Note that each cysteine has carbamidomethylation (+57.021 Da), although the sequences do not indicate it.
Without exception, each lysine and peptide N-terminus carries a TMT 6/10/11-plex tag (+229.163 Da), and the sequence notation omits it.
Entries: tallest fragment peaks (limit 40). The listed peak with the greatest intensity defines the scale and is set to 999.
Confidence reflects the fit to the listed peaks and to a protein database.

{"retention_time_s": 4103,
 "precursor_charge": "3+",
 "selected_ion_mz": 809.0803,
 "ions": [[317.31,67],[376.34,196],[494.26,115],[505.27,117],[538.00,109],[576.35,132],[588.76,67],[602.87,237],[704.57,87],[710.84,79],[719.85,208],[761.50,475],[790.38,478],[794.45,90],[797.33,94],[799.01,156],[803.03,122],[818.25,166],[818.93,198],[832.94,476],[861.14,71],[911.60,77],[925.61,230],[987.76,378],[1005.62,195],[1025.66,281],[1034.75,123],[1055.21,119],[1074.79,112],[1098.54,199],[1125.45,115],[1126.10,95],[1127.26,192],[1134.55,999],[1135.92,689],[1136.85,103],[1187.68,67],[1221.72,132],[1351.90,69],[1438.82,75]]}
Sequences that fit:
* SVTSADREEFSPEGQAEK	very high
Modified residues: only the fixed ones; Calculated monoisotopic mass: 2424.2174 Da; Precursor error: +0.7 ppm; Matched intensity: 56%; Cleavages seen: 12 of 17; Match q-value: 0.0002; Taxon: Paratrimastix pyriformis
Fragment annotation: 790.38 b6; 832.94 b13++; 761.50 y5; 987.76 y7; 1025.66 b17++; 925.61 b15++; 719.85 b11++; 376.34 y1; 1005.62 y16++; 818.25 y12++; 1221.72 y9; 576.35 y3; 1055.21 y17++; 505.27 y2; 494.26 y7++; 1074.79 y8; 538.00 y8++; 704.57 y4; 710.84 b11-H2O++; 911.60 y14++; 1438.82 b11; 1351.90 b10; 1187.68 b9-NH3; 317.31 b1

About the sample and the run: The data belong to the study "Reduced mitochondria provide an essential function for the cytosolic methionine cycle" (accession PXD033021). Taxon: Paratrimastix pyriformis. The digesting enzyme was trypsin. Instrument and fragmentation method: Orbitrap Fusion, CID. Fragment m/z values are accurate only to about 0.5.